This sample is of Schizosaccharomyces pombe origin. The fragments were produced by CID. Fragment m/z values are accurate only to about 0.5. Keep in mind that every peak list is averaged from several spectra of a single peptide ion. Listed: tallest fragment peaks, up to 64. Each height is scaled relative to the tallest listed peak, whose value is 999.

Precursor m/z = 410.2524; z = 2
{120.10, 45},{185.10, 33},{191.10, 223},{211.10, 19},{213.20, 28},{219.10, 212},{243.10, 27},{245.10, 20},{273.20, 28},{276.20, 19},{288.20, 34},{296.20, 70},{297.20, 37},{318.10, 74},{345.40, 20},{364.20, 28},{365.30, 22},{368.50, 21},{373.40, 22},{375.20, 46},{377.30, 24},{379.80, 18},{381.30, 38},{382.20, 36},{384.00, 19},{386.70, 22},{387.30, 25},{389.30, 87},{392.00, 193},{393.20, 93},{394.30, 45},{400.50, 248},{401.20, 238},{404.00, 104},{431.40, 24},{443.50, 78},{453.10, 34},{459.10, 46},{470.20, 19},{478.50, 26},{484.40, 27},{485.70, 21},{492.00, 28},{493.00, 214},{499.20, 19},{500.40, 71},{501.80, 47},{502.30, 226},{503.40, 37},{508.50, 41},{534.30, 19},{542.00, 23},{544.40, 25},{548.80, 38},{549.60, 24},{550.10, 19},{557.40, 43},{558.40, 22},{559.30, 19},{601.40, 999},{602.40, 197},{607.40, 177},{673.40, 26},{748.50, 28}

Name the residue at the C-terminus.
K, lysine.

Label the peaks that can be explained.
  276.20 y2 +EK
  389.30 y3 +L
  502.30 y4 +L
  601.40 y5 +V
  748.50 y6 +F
  219.10 b2 +AF
  318.10 b3 +V
  431.40 b4 +L
  544.40 b5 +L
  673.40 b6 +E
  484.40 y4-H2O
  191.10 a2
  401.20 p-H2O++
  120.10 imm F
  503.40 y4 isotope
  602.40 y5 isotope

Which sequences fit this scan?
AFVLLEK
Certainty: firm, 99%

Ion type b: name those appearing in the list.
b2, b3, b4, b5 and b6.

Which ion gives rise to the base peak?
m/z 601.40 = y5; the last 5 residues (VLLEK), charge 1+.

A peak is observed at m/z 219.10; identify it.
For m/z 219.10, the assignment is b2: the first 2 residues (AF), charge 1+.

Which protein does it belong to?
UPF0651 protein P31B10.02, mitochondrial (SPCP31B10.02, Q9USH2), residues 126 to 132.